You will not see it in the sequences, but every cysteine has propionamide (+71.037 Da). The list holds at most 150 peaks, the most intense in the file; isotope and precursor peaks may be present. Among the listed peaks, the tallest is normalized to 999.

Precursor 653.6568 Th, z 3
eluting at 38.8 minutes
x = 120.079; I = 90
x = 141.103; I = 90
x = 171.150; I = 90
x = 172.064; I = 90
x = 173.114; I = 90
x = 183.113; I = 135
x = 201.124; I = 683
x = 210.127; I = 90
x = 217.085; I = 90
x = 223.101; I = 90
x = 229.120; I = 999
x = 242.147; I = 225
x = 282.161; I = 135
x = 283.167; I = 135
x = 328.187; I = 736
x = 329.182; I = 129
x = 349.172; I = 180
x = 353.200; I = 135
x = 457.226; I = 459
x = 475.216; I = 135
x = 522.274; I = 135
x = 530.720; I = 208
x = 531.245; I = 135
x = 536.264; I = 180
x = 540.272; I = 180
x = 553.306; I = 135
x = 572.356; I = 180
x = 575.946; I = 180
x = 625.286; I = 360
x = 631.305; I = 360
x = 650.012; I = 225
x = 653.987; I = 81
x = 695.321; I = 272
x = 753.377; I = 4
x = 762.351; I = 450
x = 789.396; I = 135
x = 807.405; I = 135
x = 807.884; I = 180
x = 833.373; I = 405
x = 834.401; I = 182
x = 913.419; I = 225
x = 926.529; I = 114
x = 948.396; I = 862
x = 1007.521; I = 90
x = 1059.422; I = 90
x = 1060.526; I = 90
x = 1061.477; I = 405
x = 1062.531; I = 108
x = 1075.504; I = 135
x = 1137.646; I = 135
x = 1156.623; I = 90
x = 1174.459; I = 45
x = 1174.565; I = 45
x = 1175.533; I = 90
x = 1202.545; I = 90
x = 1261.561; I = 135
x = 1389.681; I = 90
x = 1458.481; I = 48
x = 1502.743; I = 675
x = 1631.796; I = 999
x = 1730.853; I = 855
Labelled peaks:
- y2 +CR, 349.172
- y4 +FE, 625.286
- y6 +AH, 833.373
- y7 +D, 948.396
- y8 +I, 1061.477
- y8(2+), 531.245
- y9 +L, 1174.565
- y10(2+) +S, 631.305
- y11 +Q, 1389.681
- y11(2+), 695.321
- y12 +L, 1502.743
- y13 +E, 1631.796
- y14 +V, 1730.853
- b2 +DL, 229.120
- b3 +V, 328.187
- b4 +E, 457.226
- y13-18(2+), 807.405
- y13-17(2+), 807.884
- a2, 201.124
- int. LQS, 329.182
- imm. F, 120.079
Rank 1: DLVELQSLIDAHFECR
Probability: 0.99
Modified residues: only the fixed ones
Matched intensity: 63%
Bond coverage: 11 of 15
Precursor neutral mass: 1957.949 Da
Order not shown by the fragments: D1-L2, A11-H12, F13-E14, C15-R16

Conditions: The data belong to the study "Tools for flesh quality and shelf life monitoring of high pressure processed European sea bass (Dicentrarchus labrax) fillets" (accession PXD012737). Sample: Dicentrarchus labrax. Conditions of this sample: run type: pooled QC. Proteolytic enzyme: trypsin. The peptides were measured on TripleTOF 5600.